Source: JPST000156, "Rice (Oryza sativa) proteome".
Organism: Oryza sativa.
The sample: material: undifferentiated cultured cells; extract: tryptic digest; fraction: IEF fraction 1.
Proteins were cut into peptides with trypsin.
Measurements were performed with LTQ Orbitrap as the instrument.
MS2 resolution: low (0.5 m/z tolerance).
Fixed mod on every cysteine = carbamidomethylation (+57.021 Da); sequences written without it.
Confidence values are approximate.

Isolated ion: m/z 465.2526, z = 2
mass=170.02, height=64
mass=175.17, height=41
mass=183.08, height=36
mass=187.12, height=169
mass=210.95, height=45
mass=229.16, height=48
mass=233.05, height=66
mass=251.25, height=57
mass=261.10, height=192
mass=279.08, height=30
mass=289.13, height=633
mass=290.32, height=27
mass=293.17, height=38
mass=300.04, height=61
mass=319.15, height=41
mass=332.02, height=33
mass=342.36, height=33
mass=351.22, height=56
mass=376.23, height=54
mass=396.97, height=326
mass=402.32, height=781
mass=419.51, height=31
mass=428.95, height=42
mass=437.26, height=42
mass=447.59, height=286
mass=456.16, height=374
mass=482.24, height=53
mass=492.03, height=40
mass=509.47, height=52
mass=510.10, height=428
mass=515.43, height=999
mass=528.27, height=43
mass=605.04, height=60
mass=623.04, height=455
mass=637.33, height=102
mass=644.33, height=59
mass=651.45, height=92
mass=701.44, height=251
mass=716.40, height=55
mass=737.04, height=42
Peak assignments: 175.17 -> y1 +R | 289.13 -> y2 +N | 402.32 -> y3 +I | 515.43 -> y4 +I | 644.33 -> y5 +E | 701.44 -> y6 +G | 351.22 -> y6²⁺ | 229.16 -> b2 +EV | 528.27 -> b5 +GEI | 456.16 -> prec-H2O²⁺
Putative peptide: EVGEIINR
Estimated probability: 0.99
Next best: none found
Modifications: none
Formula: C39H68N12O14
Monoisotopic mass: 928.4978 Da
Bonds covered: 6 of 7
Measured neutral mass: 928.491 Da